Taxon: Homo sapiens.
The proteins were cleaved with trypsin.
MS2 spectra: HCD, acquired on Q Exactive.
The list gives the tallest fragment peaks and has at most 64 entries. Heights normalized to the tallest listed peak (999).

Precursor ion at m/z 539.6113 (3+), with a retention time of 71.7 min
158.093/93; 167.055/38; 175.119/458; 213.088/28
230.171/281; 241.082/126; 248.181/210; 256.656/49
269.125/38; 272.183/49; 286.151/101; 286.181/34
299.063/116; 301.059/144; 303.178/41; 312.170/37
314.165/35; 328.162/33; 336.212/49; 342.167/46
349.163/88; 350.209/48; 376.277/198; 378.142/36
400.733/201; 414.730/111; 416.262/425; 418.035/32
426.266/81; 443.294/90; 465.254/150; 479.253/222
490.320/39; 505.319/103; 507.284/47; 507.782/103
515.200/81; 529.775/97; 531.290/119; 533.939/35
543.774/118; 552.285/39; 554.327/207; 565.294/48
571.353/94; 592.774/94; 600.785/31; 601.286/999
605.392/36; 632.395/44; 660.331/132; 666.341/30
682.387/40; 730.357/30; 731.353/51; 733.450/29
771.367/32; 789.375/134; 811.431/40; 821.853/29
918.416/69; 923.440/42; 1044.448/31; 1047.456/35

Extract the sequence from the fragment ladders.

Taking the precursor at m/z 539.6113 with its charge of 3+, we get a neutral mass of 1615.812 Da.

Reading from the C-terminal end, the y series starts at water plus a proton (19.018):
y1 175.119: +156.101 = R
y2 303.178: +128.059 = Q
y3 416.262: +113.084 = L/I
y4 531.290: +115.028 = D
y5 660.331: +129.041 = E
y6 789.375: +129.044 = E
y7 918.416: +129.041 = E
Gap from the last y ion to MH+: 698.40 = unidentified residues

b ladder (N-terminus first), start = proton (1.007):
b2 443.294: +442.287 = perhaps G + R, or N + V, after taking off the terminal +229.16 (order unknown)
b3 571.353: +128.059 = Q

Between the cleavages of b 571.353 and y 918.416, by the precursor mass: 128.06 = Q

These singly charged ions give only part of the sequence: <442.287>QQEEEDLQR. L stands for leucine or isoleucine, which have the same mass.

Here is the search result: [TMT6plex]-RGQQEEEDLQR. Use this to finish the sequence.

The gap of 442.287 is [TMT6plex]-RG, calculated 442.286.
Whole peptide: calculated 1615.812 Da, measured 1615.812.

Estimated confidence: 99%
Fragment ions:
158.093  y1-NH3
175.119  y1
230.171  intact tag
286.151  y2-NH3
286.181  b3++
303.178  y2
350.209  b4++
414.730  b5++
416.262  y3
426.266  b2-NH3
443.294  b2
479.253  b6++
531.290  y4
533.939  prec-NH3+++
543.774  b7++
554.327  b3-NH3
571.353  b3
592.774  b8-NH3++
601.286  b8++
660.331  y5
682.387  b4-NH3
771.367  y6-H2O
789.375  y6
811.431  b5-NH3
918.416  y7